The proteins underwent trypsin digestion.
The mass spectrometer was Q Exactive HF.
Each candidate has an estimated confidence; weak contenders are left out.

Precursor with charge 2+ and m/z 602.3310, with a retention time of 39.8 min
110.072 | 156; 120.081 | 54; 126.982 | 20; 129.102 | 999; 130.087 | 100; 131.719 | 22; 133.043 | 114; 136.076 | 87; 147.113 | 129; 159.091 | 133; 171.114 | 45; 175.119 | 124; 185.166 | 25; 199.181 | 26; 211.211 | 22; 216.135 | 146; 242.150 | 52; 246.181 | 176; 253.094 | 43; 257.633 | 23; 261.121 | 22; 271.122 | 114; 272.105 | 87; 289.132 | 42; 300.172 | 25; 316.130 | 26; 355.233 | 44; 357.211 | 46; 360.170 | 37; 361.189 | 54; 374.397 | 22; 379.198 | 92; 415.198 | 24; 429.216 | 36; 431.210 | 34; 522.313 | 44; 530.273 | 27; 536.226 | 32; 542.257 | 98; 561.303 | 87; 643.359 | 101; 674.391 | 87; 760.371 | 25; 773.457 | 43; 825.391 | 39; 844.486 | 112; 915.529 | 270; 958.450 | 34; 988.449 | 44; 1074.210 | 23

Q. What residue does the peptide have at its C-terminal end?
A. The residue is lysine (K).

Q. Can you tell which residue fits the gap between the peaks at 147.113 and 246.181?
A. Here the gap is 99.068, a match for valine (V) with its residue mass of 99.068.

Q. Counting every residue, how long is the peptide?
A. It contains 10 residues.

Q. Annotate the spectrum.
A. 147.113 (y1 +K), 246.181 (y2 +V), 561.303 (y4 +WE), 674.391 (y5 +L), 773.457 (y6 +V), 844.486 (y7 +A), 915.529 (y8 +A), 522.313 (y9++ +K), 289.132 (b2 +C(cam)K), 360.170 (b3 +A), 431.210 (b4 +A), 530.273 (b5 +V), 643.359 (b6 +L), 129.102 (y1-H2O), 130.087 (y1-NH3), 357.211 (y3-H2O), 271.122 (b2-H2O), 272.105 (b2-NH3), 133.043 (a1), 171.114 (int(AV)), 242.150 (int(AAV)), 300.172 (int(LW)), 316.130 (int(WE)), 355.233 (int(AAVL)), 415.198 (int(WEV)), 429.216 (int(LWE)), 159.091 (imm W)

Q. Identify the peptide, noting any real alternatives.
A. C(cam)KAAVLWEVK
Probability: 99%
Close rivals: n/a

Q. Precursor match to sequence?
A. Theoretical m/z 602.3314; mass error -0.6 ppm.